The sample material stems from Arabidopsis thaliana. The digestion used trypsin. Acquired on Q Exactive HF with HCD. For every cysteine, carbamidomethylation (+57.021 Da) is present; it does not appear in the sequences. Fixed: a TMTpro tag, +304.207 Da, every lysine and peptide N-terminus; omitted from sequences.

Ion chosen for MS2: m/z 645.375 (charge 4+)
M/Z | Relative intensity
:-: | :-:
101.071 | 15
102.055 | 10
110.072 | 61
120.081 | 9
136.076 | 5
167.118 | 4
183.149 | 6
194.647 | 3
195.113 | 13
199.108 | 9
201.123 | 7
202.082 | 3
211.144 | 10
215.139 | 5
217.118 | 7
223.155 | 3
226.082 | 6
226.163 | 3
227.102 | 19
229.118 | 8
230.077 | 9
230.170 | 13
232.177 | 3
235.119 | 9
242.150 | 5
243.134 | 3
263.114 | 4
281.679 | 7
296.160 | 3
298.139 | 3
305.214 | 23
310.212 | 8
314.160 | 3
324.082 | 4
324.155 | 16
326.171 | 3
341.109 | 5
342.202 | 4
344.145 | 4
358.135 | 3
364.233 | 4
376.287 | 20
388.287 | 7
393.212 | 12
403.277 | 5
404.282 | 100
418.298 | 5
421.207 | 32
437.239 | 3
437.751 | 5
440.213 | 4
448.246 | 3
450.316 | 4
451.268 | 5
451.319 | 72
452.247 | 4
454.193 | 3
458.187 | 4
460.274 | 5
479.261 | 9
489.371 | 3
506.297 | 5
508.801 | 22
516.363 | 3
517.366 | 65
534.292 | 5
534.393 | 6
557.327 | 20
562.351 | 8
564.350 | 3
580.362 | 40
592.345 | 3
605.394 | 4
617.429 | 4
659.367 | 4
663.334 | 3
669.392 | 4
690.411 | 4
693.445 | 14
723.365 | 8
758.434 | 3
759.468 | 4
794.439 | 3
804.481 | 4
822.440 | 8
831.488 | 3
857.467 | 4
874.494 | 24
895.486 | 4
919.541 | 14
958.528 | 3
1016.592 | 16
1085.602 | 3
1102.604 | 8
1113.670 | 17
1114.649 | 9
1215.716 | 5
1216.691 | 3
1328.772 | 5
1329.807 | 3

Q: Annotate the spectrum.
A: 451.319: y1, 226.163: y1 2+, 580.362: y2, 693.445: y3, 919.541: y5, 460.274: y5 2+, 1016.592: y6, 508.801: y6 2+, 557.327: y7 2+, 404.282: b1, 517.366: b2, 759.468: b4, 874.494: b5, 1102.604: b7, 1328.772: b9, 562.351: y2-H2O, 281.679: y2-H2O 2+, 804.481: y4-H2O, 451.268: y5-H2O 2+, 958.528: y14-H2O 2+, 857.467: b5-NH3, 376.287: a1, 489.371: a2, 617.429: a3, 167.118: int. PP-CO, 195.113: int. PP, 199.108: int. PE-CO, 201.123: int. DI-CO, 202.082: int. ND-CO, 215.139: int. EL-CO, 227.102: int. PE, 229.118: int. DI, 230.077: int. ND, 235.119: int. HP, 242.150: int. LQ, 243.134: int. EL, 324.155: int. PPE, 342.202: int. IDL, 344.145: int. DID, 358.135: int. QND, 364.233: int. LLH, 421.207: int. PPPE, 437.239: int. PPEL, 458.187: int. NDID, 479.261: int. DLLH, 534.292: int. PPPEL, 663.334: int. PPPELE, 101.071: Q immonium, 102.055: E immonium, 110.072: H immonium, 305.214: cleaved tag

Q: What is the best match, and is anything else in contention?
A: VLQNDIDLLHPPPELEK
Reliability: 99%

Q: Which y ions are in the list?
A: y1, y2, y3, y5, y6 and y7.